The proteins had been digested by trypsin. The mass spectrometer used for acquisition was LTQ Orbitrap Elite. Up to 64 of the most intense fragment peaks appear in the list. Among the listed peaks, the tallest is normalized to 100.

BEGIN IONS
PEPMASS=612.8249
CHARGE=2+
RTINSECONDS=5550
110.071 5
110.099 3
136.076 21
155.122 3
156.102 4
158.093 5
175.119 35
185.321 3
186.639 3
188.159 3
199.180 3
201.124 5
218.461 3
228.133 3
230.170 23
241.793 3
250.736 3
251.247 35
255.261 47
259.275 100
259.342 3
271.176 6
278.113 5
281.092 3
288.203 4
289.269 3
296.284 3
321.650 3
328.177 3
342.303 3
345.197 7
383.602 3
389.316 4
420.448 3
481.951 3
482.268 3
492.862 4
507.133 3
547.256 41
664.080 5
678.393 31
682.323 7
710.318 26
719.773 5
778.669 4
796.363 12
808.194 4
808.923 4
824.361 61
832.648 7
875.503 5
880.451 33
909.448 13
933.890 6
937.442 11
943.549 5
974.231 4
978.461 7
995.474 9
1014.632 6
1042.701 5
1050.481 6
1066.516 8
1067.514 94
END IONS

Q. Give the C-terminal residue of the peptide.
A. Arginine, R.

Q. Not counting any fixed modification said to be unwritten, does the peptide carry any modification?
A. Yes, the peptide is modified: a TMT 6/10/11-plex tag on the N-terminus.

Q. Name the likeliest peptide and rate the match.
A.
1. (tmt)-DSDYNLIR (confidence 98%)

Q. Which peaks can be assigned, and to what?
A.
| m/z | ion |
|---|---|
| 824.36 | b5 |
| 547.26 | b3 |
| 175.12 | y1 |
| 880.45 | y7 |
| 678.39 | y5 |
| 710.32 | b4 |
| 230.17 | whole tag |
| 136.08 | immonium Y |
| 909.45 | a6 |
| 796.36 | a5 |
| 937.44 | b6 |
| 345.20 | b1 |
| 682.32 | a4 |
| 271.18 | y2-NH3 |
| 158.09 | y1-NH3 |
| 288.20 | y2 |